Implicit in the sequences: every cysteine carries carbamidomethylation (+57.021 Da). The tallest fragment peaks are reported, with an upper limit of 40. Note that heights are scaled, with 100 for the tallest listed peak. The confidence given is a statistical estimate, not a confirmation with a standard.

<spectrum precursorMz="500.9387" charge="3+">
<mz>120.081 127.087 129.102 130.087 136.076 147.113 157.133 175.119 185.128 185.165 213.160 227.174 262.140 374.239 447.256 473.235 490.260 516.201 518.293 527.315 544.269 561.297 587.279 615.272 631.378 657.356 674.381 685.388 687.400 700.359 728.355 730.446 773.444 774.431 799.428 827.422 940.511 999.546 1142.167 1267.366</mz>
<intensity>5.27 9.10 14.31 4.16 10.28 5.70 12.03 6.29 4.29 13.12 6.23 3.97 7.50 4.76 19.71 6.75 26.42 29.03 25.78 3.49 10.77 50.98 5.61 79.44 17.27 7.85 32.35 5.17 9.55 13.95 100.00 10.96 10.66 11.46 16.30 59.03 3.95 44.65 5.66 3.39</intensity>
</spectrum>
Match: RDDEVIVIAGK[Carbamyl]DK (prob. 0.90)
Formula: C63H109N19O23 | Monoisotopic mass: 1499.7944 Da | Explained intensity: 73% | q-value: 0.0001 | Precursor neutral mass: 1499.794 Da
Labelled peaks: 728.355: b6, 615.272: b5, 827.422: b7, 561.297: y5, 674.381: y6, 516.201: b4, 490.260: y4, 799.428: a7, 129.102: y1-H2O, 700.359: a6, 185.165: internal VI-CO, 157.133: internal IA-CO, 544.269: y5-NH3, 773.444: y7, 657.356: y6-NH3, 262.140: y2, 473.235: y4-NH3, 213.160: internal VI, 147.113: y1, 587.279: a5, 185.128: internal IA, 130.087: y1-NH3, 940.511: b8

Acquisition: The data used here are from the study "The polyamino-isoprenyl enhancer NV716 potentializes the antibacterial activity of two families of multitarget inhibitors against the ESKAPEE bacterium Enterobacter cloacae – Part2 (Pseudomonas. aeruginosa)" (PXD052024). The sample was taken from Pseudomonas aeruginosa BWHPSA046. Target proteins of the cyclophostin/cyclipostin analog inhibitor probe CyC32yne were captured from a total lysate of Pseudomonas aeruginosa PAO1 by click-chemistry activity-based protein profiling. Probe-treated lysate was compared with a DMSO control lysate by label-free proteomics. Recorded for this sample: strain: PAO1; material: total cell lysate; extract: streptavidin enrichment of desthiobiotin-clicked proteins. Digest: trypsin. Instrument for these spectra: Q Exactive Plus. Note that fragments of known charge are reported as if singly charged.